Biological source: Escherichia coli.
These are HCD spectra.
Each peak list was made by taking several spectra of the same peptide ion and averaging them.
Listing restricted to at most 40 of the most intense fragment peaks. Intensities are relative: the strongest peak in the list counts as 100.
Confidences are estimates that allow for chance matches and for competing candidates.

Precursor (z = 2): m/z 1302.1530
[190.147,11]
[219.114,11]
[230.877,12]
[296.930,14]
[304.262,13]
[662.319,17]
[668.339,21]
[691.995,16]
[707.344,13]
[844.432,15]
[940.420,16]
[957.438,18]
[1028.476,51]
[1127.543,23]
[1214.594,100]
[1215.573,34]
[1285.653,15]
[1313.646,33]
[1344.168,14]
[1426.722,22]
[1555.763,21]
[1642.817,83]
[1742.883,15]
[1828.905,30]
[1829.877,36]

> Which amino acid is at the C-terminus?
R, that is, arginine.

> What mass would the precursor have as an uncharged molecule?
The neutral mass is 2602.291 Da, from (m/z − 1.00728) × 2.

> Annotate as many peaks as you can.
y6 (668.339) | y8 (957.438) | y9 (1028.476) | y10 (1127.543) | y11 (1214.594) | y12 (1313.646) | y13 (1426.722) | y14 (1555.763) | y15 (1642.817) | y17 (1828.905) | b2 (219.114) | b7 (662.319) | y8-NH3 (940.420) | b9-H2O (844.432)

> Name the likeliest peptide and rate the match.
* FAIADSGLSVSELVSVAW[Dioxidation]ASASTFR	99%